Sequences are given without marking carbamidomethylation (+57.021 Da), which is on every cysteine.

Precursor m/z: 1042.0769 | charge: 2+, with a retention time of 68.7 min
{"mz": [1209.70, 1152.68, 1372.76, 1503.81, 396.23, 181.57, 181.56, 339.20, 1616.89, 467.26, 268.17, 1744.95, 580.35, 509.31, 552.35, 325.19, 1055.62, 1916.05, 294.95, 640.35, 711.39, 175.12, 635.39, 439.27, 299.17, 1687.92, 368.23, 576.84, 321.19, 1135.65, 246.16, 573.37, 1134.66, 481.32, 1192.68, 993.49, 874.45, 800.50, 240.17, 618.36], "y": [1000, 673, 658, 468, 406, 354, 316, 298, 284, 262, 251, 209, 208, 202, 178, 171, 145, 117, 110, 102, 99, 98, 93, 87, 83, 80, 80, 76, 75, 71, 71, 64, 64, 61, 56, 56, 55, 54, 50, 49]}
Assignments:
- 175.12: y1 +R
- 246.16: y2 +A
- 573.37: y5 +TLL
- 800.50: y7 +GK[+42.0106]
- 1055.62: y10 +PGT
- 1152.68: y11 +P
- 576.84: y11^2
- 1209.70: y12 +G
- 1372.76: y13 +Y
- 1503.81: y14 +M
- 1616.89: y15 +L
- 1687.92: y16 +A
- 1744.95: y17 +G
- 339.20: b3 +APK[+42.0106]
- 396.23: b4 +G
- 467.26: b5 +A
- 580.35: b6 +L
- 711.39: b7 +M
- 874.45: b8 +Y
- 1134.66: y11-H2O
- 1135.65: y11-NH3
- 1192.68: y12-NH3
- 321.19: b3-H2O
- 368.23: a4
- 439.27: a5
- 552.35: a6
- 240.17: internal PK[+42.0106]-CO
- 268.17: internal PK[+42.0106]
- 299.17: internal K[+42.0106]GA
- 325.19: internal PK[+42.0106]G
- 509.31: internal PK[+42.0106]GAL
- 640.35: internal PK[+42.0106]GALM
Peptide call: APK[+42.0106]GALMYGPPGTGK[+42.0106]TLLAR
Chance of being right: 85%
Runners-up: another sequence or form, probability 15%
Theoretical neutral mass: 2082.1296 Da; Mass error: +4.6 ppm; Cleavages seen: 12 of 19; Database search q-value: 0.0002; From protein: 26S proteasome regulatory subunit 6A (RPT5, P33297); Protein's organism: Saccharomyces cerevisiae; Observed mass: 2082.139 Da

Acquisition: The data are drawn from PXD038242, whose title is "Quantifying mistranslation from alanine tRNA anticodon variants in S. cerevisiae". Derived from Saccharomyces cerevisiae. Digested with trypsin. The measurements used Orbitrap Eclipse as the mass spectrometer and HCD for fragmentation.